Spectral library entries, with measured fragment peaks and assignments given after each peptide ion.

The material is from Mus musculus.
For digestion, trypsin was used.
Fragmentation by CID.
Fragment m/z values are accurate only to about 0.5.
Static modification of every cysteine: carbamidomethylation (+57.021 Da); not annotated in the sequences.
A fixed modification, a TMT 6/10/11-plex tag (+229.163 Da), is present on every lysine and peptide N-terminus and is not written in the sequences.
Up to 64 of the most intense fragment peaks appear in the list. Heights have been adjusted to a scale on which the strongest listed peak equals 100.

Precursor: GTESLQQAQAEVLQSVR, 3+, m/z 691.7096
274.15, 11 [y2]
345.25, 15
361.10, 31 [y3]
376.21, 18
473.24, 15
489.13, 32 [y4]
505.28, 8
517.08, 8 [b3]
522.62, 33 [b8++]
531.31, 8
542.15, 11
584.28, 13
586.76, 25 [b9++]
602.24, 27 [y5]
603.37, 13 [y5 13C]
607.96, 11
617.94, 7
622.29, 80 [b10++]
651.25, 7
656.40, 31
657.34, 8
659.79, 23
665.44, 8
667.54, 7
670.21, 27
671.04, 10
671.70, 9
673.84, 27
676.13, 33
676.97, 8
678.16, 28
679.34, 11
680.12, 12
682.67, 30
684.39, 16
685.71, 18 [precursor-H2O+++]
686.72, 8
701.28, 28 [y6]
728.19, 9
734.88, 10
736.44, 100 [b12++]
741.92, 15
749.39, 15
750.07, 10
780.63, 8
783.49, 16
789.95, 8
792.73, 85 [b13++]
830.21, 20 [y7]
831.18, 10 [y7 13C]
845.16, 8
847.41, 10
851.28, 10
856.89, 7 [b14++]
857.62, 9
865.03, 8
891.11, 28
900.43, 41 [b15++]
901.31, 16
922.94, 10
940.78, 31 [b16-H2O++]
973.26, 9 [b7]
1029.26, 9
1172.19, 9
Confidence: confident